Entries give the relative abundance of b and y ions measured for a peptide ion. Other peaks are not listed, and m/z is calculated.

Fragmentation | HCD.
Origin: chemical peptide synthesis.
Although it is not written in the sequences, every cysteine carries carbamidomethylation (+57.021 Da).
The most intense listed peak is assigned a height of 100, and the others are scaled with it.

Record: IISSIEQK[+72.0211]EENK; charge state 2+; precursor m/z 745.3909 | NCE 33
147.1128:5 (y1),
227.1754:38 (b2),
261.1557:11 (y2),
314.2074:8 (b3),
390.1983:7 (y3),
401.2395:5 (b4),
424.2114:1 (y6 2+),
488.7327:1 (y7 2+),
519.2409:18 (y4),
719.3570:20 (y5),
847.4156:18 (y6),
976.4582:45 (y7),
1089.5422:15 (y8),
1176.5742:20 (y9),
1263.6063:100 (y10),
1376.6903:6 (y11)

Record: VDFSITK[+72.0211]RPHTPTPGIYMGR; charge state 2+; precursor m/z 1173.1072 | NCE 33
175.1190:12 (y1),
232.1404:4 (y2),
449.2031:5 (b4),
526.2442:7 (y4),
793.4025:9 (y7),
991.5030:15 (y9),
992.5253:12 (y17 2+),
1019.5520:13 (b8),
1057.5406:14 (b18 2+),
1066.0594:100 (y18 2+),
1253.6637:5 (b10),
1326.6624:31 (y12)

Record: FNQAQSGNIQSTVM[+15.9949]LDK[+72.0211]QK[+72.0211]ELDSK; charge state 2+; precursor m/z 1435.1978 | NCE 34
234.1448:100 (y2),
349.1718:60 (y3),
390.1772:60 (b3),
461.2143:95 (b4),
462.2558:81 (y4),
591.2985:52 (y5),
791.4146:97 (y6),
1119.5892:70 (y8),
1234.6161:57 (y9)

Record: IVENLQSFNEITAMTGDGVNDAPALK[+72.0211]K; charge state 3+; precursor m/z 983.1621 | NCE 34
147.1128:16 (y1),
213.1598:24 (b2),
342.2024:10 (b3),
347.2289:60 (y2),
456.2453:18 (b4),
460.3130:17 (y3),
531.3501:7 (y4),
569.3293:16 (b5),
628.4028:100 (y5),
697.3879:15 (b6),
699.4399:37 (y6),
784.4199:5 (b7),
814.4669:14 (y7),
928.5098:47 (y8),
1027.5782:8 (y9),
1045.5312:4 (b9),
1084.5997:17 (y10),
1174.5739:22 (b10),
1199.6266:9 (y11),
1256.6481:23 (y12),
1287.6580:3 (b11),
1357.6958:16 (y13),
1388.7056:2 (b12),
1488.7363:7 (y14),
1559.7734:3 (y15),
1660.8210:2 (y16)

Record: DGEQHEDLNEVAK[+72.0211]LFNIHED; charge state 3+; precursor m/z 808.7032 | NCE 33
173.0557:3 (b2),
263.0874:4 (y2),
302.0983:4 (b3),
400.1463:100 (y3),
406.1463:3 (b7 2+),
430.1569:2 (b4),
513.2303:19 (y4),
519.7098:15 (b9 2+),
544.2745:4 (y8 2+),
567.2158:15 (b5),
584.2311:38 (b10 2+),
627.2733:34 (y5),
633.7653:4 (b11 2+),
696.2584:24 (b6),
769.3419:3 (b13 2+),
774.3417:75 (y6),
811.2853:41 (b7),
887.4258:50 (y7),
924.3694:47 (b8),
1038.4124:36 (b9),
1087.5419:33 (y8),
1158.5790:43 (y9),
1167.4548:90 (b10),
1257.6473:8 (y10),
1266.5233:33 (b11),
1337.5604:52 (b12),
1537.6765:6 (b13)

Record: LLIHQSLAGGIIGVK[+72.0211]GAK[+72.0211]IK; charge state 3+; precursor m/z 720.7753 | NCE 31
147.1128:38 (y1),
227.1754:4 (b2),
260.1969:18 (y2),
346.7081:3 (b6 2+),
394.7475:29 (y6 2+),
444.2816:11 (y7 2+),
460.3130:11 (y3),
472.7924:9 (y8 2+),
477.3184:8 (b4),
495.7902:13 (b10 2+),
531.3501:12 (y4),
552.3322:16 (b11 2+),
588.3715:100 (y5),
605.3770:12 (b5),
608.8743:1 (b12 2+),
614.3872:2 (y11 2+),
637.3850:5 (b13 2+),
692.4090:8 (b6),
788.4876:54 (y6),
805.4930:15 (b7),
876.5302:16 (b8),
887.5560:17 (y7),
911.0333:1 (y17 2+),
933.5516:12 (b9),
944.5775:90 (y8),
990.5731:77 (b10),
1057.6616:28 (y9),
1103.6571:41 (b11),
1216.7412:12 (b12),
1273.7627:10 (b13),
1284.7886:1 (y12),
1372.8311:5 (b14)

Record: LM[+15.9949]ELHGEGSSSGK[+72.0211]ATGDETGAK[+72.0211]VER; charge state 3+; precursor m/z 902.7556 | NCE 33
175.1190:30 (y1),
261.1267:6 (b2),
304.1616:20 (y2),
390.1693:6 (b3),
403.2299:22 (y3),
503.2534:5 (b4),
603.3461:23 (y4),
640.3123:13 (b5),
674.3832:16 (y5),
697.3338:6 (b6),
701.3194:5 (b13 2+),
731.4046:60 (y6),
826.3763:11 (b7),
832.4523:59 (y7),
883.3978:6 (b8),
961.4949:44 (y8),
970.4299:9 (b9),
1076.5219:36 (y9),
1133.5433:100 (y10),
1144.4939:5 (b11),
1201.5154:15 (b12),
1234.5909:82 (y11),
1305.6281:48 (y12),
1401.6315:13 (b13),
1472.6686:5 (b14)

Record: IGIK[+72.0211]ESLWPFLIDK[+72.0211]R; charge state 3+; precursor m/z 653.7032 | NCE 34
171.1128:4 (b2),
175.1190:12 (y1),
302.1767:3 (y4 2+),
375.2350:74 (y2),
480.7793:17 (y7 2+),
484.3130:5 (b4),
490.2620:21 (y3),
500.2791:11 (b8 2+),
603.3461:40 (y4),
613.3555:6 (b5),
700.3876:16 (b6),
716.4301:69 (y5),
813.4716:15 (b7),
838.4564:2 (y12 2+),
863.4985:50 (y6),
960.5513:100 (y7),
999.5510:10 (b8),
1146.6306:3 (y8),
1243.6721:2 (b10)

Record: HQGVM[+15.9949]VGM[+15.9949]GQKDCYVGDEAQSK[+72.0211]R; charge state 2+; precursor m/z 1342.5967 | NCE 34
175.1190:36 (y1),
266.1248:100 (b2),
323.1462:28 (b3),
422.2146:32 (b4),
661.3628:30 (y5),
790.4053:43 (y6),
962.4537:39 (y8),
1061.5222:18 (y9),
1779.7611:17 (b16)

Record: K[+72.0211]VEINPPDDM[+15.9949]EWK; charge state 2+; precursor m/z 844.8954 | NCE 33
147.1128:18 (y1),
300.1918:48 (b2),
429.2344:69 (b3),
517.2184:7 (y8 2+),
542.3184:11 (b4),
609.2701:12 (y4),
656.3614:7 (b5),
724.2971:5 (y5),
839.3240:4 (y6),
936.3768:19 (y7),
1033.4296:100 (y8),
1147.4724:25 (y9),
1260.5565:11 (y10),
1389.5991:9 (y11)

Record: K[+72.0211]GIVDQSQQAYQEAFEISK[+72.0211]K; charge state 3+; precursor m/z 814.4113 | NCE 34
147.1128:19 (y1),
258.1448:34 (b2),
293.1658:3 (b5 2+),
347.2289:53 (y2),
357.1951:7 (b6 2+),
371.2289:84 (b3),
400.7111:10 (b7 2+),
434.2609:100 (y3),
464.7404:7 (b8 2+),
470.2973:48 (b4),
512.2715:4 (y8 2+),
528.7697:24 (b9 2+),
547.3450:56 (y4),
564.2882:29 (b10 2+),
585.3243:24 (b5),
676.3876:41 (y5),
713.3828:25 (b6),
774.3704:8 (b13 2+),
800.4149:12 (b7),
823.4560:57 (y6),
894.4931:58 (y7),
928.4734:17 (b8),
1023.5357:65 (y8),
1056.5320:12 (b9),
1092.5446:3 (y18 2+),
1127.5691:31 (b10),
1151.5942:32 (y9),
1290.6324:7 (b11),
1314.6576:33 (y10),
1385.6947:17 (y11),
1513.7533:4 (y12)

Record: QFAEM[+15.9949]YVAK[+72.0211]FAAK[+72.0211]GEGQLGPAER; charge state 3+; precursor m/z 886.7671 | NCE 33
175.1190:40 (y1),
276.1343:3 (b2),
304.1616:7 (y2),
347.1714:5 (b3),
472.2514:21 (y4),
476.2140:2 (b4),
529.2729:58 (y5),
578.7708:4 (b9 2+),
607.3122:4 (y11 2+),
642.3569:29 (y6),
642.8307:3 (y12 2+),
652.3050:4 (b10 2+),
770.4155:8 (y7),
786.3127:6 (b6),
827.4370:44 (y8),
885.3811:10 (b7),
956.4182:10 (b8),
956.4796:7 (y9),
1013.5010:100 (y10),
1142.5514:5 (b20 2+),
1156.5343:13 (b9),
1213.6172:25 (y11),
1284.6543:29 (y12),
1303.6028:4 (b10),
1355.6914:12 (y13),
1374.6399:4 (b11),
1445.6770:5 (b12),
1502.7598:8 (y14)

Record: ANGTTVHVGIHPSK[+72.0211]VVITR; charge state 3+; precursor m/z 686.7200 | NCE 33
175.1190:12 (y1),
186.0873:15 (b2),
243.1088:8 (b3),
276.1666:3 (y2),
344.1565:2 (b4),
389.2507:8 (y3),
394.2554:1 (y6 2+),
486.2979:54 (y8 2+),
488.3191:17 (y4),
544.2858:9 (b11 2+),
554.8273:11 (y9 2+),
587.3875:19 (y5),
639.8801:17 (y11 2+),
681.3315:4 (b7),
689.4142:24 (y12 2+),
736.3862:2 (b14 2+),
757.9437:53 (y13 2+),
780.3999:5 (b8),
785.9205:2 (b15 2+),
787.5036:14 (y6),
807.4779:14 (y14 2+),
835.4547:1 (b16 2+),
837.4213:6 (b9),
858.0018:16 (y15 2+),
874.5356:25 (y7),
908.5256:7 (y16 2+),
937.0363:15 (y17 2+),
950.5054:11 (b10),
971.5884:100 (y8),
994.0578:1 (y18 2+),
1087.5643:10 (b11),
1108.6473:23 (y9),
1221.7313:3 (y10),
1278.7528:29 (y11),
1377.8213:9 (y12),
1514.8801:3 (y13)

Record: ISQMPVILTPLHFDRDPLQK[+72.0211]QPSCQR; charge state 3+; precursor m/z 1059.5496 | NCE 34
175.1190:96 (y1),
201.1234:31 (b2),
329.1819:100 (b3),
460.2224:22 (b4)